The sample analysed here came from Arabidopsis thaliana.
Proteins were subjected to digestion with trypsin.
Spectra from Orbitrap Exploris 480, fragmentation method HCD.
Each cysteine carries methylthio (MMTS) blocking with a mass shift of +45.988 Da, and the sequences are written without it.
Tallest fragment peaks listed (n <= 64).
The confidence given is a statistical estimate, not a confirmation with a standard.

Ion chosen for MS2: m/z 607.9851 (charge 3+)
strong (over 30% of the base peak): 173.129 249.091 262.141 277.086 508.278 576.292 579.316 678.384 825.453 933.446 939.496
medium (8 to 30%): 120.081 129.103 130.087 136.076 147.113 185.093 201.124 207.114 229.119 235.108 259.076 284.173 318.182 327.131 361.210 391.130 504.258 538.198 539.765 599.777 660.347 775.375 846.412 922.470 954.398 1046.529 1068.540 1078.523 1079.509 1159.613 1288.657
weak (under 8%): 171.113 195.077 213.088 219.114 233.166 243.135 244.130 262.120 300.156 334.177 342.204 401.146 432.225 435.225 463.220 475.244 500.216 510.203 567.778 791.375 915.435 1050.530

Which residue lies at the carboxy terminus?
K, that is, lysine.

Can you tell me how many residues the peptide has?
A total of 17 residues.

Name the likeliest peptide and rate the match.
TVYAVELLSADGVGYHK
Probability correct: 99%
Other candidates: none in contention

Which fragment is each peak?
y1 147.11, y2 284.17, y4 504.26, y6 660.35, y7 775.38, y8 846.41, y9 933.45, y10 1046.53, y11 1159.61, y12 1288.66, b2 201.12, b4 435.23, y1-H2O 129.10, y1-NH3 130.09, y9-H2O 915.44, a2 173.13, AVE internal 300.16, VYA internal 334.18, VEL internal 342.20, YAVE internal 463.22, imm(Y) 136.08

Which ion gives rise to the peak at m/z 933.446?
Identity of m/z 933.446: y9 - the last 9 residues (SADGVGYHK), charge 1+.

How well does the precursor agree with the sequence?
m/z calculated: 607.9842. Resulting error: +1.4 ppm.